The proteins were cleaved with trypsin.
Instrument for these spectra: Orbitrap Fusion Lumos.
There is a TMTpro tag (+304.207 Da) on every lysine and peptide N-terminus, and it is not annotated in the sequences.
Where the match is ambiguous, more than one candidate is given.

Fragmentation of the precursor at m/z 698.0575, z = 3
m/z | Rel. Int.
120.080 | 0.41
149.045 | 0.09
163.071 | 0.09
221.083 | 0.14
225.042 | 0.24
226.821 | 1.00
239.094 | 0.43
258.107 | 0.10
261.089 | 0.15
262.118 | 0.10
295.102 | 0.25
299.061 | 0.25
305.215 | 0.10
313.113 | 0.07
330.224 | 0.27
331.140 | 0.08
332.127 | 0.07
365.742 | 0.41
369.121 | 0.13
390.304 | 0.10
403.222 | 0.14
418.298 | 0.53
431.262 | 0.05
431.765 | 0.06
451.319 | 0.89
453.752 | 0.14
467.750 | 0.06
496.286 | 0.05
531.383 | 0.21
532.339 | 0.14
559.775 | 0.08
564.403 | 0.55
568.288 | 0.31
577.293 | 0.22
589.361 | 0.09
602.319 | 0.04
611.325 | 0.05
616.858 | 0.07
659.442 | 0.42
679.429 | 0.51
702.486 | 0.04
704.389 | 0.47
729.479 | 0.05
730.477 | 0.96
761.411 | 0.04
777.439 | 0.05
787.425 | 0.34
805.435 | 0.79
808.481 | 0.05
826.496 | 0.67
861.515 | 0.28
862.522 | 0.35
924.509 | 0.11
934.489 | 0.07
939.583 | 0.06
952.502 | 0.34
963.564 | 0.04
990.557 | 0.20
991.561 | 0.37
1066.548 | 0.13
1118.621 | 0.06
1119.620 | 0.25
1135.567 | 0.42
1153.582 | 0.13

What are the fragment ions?
451.319: y1 +K
564.403: y2 +I
679.429: y3 +D
826.496: y4 +F
939.583: y5 +I
418.298: b1 +I
532.339: b2 +N
589.361: b3 +G
704.389: b4 +D
805.435: b5 +T
952.502: b6 +F
1066.548: b7 +N
1153.582: b8 +S
808.481: y4-H2O
787.425: b5-H2O
934.489: b6-H2O
1135.567: b8-H2O
390.304: a1
777.439: a5
924.509: a6
262.118: internal-FN
120.080: imm. F
305.215: intact tag

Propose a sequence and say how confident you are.
INGDTFNSIFDIK
Estimated probability: 99%
Probable co-eluting peptide: ILQAMEQISG/2 at m/z 697.39, with y2 163.071, b2 531.383, b3 659.442, b4 730.477, b5 861.515, b6 990.557, b7 1118.621